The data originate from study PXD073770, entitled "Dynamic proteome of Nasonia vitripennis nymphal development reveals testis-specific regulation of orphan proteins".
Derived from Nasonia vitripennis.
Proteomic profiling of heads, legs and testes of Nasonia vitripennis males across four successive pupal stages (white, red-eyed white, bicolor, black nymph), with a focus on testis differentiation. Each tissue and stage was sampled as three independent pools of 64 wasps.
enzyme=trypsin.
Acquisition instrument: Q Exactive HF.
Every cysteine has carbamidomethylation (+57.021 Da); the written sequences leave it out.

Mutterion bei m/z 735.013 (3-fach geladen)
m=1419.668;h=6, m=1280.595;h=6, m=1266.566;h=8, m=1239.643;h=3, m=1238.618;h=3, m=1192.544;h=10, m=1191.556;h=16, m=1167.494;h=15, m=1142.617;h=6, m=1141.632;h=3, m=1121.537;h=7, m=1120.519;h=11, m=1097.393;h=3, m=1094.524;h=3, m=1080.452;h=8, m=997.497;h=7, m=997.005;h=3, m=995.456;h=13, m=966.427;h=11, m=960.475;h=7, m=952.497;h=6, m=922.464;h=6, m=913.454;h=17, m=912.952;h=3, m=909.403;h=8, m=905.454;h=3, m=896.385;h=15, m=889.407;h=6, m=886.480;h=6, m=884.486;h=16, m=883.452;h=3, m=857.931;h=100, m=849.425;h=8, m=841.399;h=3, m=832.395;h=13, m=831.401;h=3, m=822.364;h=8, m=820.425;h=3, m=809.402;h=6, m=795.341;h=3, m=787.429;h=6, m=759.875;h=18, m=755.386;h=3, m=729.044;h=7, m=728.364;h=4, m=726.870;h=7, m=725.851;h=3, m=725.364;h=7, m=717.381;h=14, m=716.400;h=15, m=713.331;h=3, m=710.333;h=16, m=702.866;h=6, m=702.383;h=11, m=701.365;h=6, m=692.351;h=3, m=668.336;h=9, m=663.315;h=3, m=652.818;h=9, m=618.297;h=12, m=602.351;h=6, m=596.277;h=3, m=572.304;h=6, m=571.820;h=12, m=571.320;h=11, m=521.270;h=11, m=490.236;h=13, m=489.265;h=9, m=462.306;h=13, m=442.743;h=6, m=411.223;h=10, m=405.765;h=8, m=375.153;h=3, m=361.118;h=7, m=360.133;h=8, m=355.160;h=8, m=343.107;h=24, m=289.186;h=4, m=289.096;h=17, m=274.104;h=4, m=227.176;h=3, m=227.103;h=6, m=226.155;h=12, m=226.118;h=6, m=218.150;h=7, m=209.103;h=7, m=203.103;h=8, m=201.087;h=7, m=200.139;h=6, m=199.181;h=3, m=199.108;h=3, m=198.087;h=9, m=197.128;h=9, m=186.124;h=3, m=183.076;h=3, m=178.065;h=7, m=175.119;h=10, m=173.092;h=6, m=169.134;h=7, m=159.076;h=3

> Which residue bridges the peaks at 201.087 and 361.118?
The residue matching the gap of 160.031 is cysteine (C) with carbamidomethylation, residue mass 160.031.

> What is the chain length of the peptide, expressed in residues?
The peptide is 20 residues long.

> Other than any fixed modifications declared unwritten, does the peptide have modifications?
Modifications to report: none.

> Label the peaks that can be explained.
m/z 175.119: y1
m/z 490.236: y5
m/z 618.297: y6
m/z 832.395: y8
m/z 960.475: y9
m/z 1120.519: y10
m/z 1191.556: y11
m/z 596.277: y11++
m/z 652.818: y12++
m/z 1419.668: y13
m/z 710.333: y13++
m/z 759.875: y14++
m/z 809.402: y15++
m/z 857.931: y16++
m/z 201.087: b2
m/z 361.118: b3
m/z 849.425: y16-NH3++
m/z 912.952: y17-H2O++
m/z 913.454: y17-NH3++
m/z 183.076: b2-H2O
m/z 343.107: b3-H2O
m/z 995.456: b9-NH3
m/z 173.092: a2
m/z 360.133: internal-ACQ
m/z 411.223: internal-PVVD

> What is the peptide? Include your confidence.
1) EACQPVVDIACKDVQGGNSR [99%]